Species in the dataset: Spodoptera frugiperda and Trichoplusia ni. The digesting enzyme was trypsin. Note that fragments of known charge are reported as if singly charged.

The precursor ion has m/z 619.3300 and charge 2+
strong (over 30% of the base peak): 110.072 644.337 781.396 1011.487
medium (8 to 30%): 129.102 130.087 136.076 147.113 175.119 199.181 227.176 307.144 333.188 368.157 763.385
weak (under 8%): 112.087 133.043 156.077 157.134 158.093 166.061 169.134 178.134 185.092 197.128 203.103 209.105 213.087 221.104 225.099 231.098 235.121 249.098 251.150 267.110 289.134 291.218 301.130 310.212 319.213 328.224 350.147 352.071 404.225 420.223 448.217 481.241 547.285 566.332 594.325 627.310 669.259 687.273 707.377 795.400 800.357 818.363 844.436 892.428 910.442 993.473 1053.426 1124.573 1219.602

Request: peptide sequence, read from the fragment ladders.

The precursor, m/z 619.3300 with charge state 2+, has neutral mass 1236.645 Da.

For the y series, read from the C-terminus and start from water plus a proton (19.018):
y1 175.119: +156.101 = R
y3 333.188: +158.069 = possibly A + S, or G + T
y4 448.217: +115.029 = D
y5 547.285: +99.068 = V
y6 644.337: +97.052 = P
y7 781.396: +137.059 = H
y8 910.442: +129.046 = E
y9 1011.487: +101.045 = T
y10 1124.573: +113.086 = L/I
Beyond the last y ion, up to the whole peptide (MH+): 113.08 = L/I

The b series goes from the N-terminus, and its starting value is a proton (1.007):
b2 227.176: +226.169 = perhaps L/I + L/I
b3 328.224: +101.048 = T
b5 594.325: +266.101 = possibly E + H

What the steps support is LLTEHPVD<158.069>R; they leave the rest open. Leu and Ile weigh the same, so both are written L.

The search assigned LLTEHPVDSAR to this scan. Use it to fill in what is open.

Gap 158.069 -> SA (158.069)
Whole peptide: calculated 1236.646 Da, measured 1236.645.

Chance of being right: 99%
Assigned peaks: {"immonium H": 110.07, "immonium R-NH3": 112.09, "y1-NH3": 158.09, "int PV-CO": 169.13, "y1": 175.12, "int PV": 197.13, "a2": 199.18, "int TE-CO": 203.10, "int TE-H2O": 213.09, "b2": 227.18, "int TE": 231.10, "int HP": 235.12, "int EH-H2O": 249.10, "int EH": 267.11, "b3-H2O": 310.21, "b3": 328.22, "y3": 333.19, "int TEH-H2O": 350.15, "int TEH": 368.16, "y4": 448.22, "int LTEH": 481.24, "y5": 547.29, "a5": 566.33, "b5": 594.33, "y6-NH3": 627.31, "y6": 644.34, "y7-H2O": 763.39, "y7": 781.40, "y8-H2O": 892.43, "y8": 910.44, "y9-H2O": 993.47, "y9": 1011.49, "y10": 1124.57}